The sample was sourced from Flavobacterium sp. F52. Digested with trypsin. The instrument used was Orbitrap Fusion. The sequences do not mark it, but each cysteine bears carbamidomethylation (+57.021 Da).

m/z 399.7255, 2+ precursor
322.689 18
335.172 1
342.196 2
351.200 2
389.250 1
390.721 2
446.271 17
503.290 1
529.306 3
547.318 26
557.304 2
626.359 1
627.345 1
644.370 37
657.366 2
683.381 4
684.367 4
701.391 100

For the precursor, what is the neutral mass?
The value is 797.436 Da, the product of (m/z − 1.00728) and 2.

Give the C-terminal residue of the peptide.
R = arginine.

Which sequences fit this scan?
PGPTGTIR
Assignment confidence: 99%

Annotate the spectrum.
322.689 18 y6(2+)
335.172 1 b4-18
342.196 2 y7-18(2+)
351.200 2 y7(2+)
389.250 1 y3
390.721 2 precursor-18(2+)
446.271 17 y4
503.290 1 ?
529.306 3 y5-18
547.318 26 y5
557.304 2 ?
626.359 1 y6-18
627.345 1 y6-17
644.370 37 y6
657.366 2 ?
683.381 4 y7-18
684.367 4 y7-17
701.391 100 y7

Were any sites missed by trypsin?
There are none.

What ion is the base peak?
It is y7 at m/z 701.391: the last 7 residues (GPTGTIR), charge 1+.

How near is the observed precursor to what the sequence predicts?
The calculated m/z equals 399.7271; accordingly, the error equals -3.9 ppm.

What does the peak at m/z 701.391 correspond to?
m/z 701.391 is due to y7, that is, the last 7 residues (GPTGTIR), charge 1+.